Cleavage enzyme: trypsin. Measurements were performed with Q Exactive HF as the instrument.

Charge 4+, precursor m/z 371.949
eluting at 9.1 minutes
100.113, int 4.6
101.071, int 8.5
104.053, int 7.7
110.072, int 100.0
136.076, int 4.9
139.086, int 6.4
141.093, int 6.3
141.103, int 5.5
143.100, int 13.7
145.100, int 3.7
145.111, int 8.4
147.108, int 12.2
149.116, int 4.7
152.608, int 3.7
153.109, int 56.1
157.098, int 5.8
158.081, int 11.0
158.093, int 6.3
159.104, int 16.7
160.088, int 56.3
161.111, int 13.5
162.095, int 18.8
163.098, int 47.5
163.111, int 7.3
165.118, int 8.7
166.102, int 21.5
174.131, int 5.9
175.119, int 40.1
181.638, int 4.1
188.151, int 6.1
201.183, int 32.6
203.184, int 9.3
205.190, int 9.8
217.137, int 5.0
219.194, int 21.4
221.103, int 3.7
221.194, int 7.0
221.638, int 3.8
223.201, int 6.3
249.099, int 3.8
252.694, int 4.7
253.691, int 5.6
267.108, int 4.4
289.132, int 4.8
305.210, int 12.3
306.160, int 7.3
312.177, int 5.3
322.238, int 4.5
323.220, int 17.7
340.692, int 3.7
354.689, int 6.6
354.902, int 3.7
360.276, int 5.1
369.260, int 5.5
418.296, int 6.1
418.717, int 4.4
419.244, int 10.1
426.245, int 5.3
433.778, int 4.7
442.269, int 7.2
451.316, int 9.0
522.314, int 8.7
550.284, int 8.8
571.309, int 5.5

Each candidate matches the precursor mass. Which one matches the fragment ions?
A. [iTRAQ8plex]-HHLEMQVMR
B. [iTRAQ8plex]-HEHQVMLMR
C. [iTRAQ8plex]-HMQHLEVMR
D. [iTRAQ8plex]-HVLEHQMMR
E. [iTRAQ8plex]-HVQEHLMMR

B, [iTRAQ8plex]-HEHQVMLMR.

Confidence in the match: very high, 99%
Fragment matches: 110.072 [immonium H], 175.119 [y1], 305.210 [whole tag], 419.244 [y3], 550.284 [y4], 101.071 [immonium Q], 104.053 [immonium M], 306.160 [y2], 442.269 [b1], 354.689 [b3++], 158.093 [y1-NH3], 571.309 [b2], 289.132 [y2-NH3], 418.717 [b4++], 221.638 [b1++]